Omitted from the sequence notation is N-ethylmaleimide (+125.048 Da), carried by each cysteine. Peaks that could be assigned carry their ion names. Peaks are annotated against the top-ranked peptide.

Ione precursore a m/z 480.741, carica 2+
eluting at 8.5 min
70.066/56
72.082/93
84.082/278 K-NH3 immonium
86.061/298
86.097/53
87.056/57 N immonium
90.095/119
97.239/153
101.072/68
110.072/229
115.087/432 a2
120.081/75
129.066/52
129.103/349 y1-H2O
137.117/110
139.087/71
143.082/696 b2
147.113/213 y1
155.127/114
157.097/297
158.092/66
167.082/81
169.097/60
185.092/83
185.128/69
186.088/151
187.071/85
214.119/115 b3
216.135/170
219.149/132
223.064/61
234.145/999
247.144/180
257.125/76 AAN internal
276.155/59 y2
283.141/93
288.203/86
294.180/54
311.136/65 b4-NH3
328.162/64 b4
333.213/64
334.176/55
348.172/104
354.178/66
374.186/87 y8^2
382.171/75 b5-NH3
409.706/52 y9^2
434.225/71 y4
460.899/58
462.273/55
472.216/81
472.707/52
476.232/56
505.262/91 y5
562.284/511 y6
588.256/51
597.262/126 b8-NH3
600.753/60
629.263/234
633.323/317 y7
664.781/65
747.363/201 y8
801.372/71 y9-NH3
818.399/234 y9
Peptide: AAANAGASAEK
Estimated confidence: very strong
Also possible: nothing close
Modified residues: none
Chemical formula: C38H65N13O16
Calculated monoisotopic mass: 959.4672 Da
Intensity explained: 45%
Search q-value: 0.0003
Protein's organism: Drosophila melanogaster
Order not fixed by the main ion series: S8-A9

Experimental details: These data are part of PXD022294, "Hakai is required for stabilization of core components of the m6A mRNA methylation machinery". The sample derives from Drosophila melanogaster. Experimental condition: strain: S2R+; material: cells; silac mix: Hakai knockdown (heavy) vs lacZ control knockdown (light), forward. Enzyme: trypsin. The measurements used Q Exactive Plus as the mass spectrometer and HCD for fragmentation.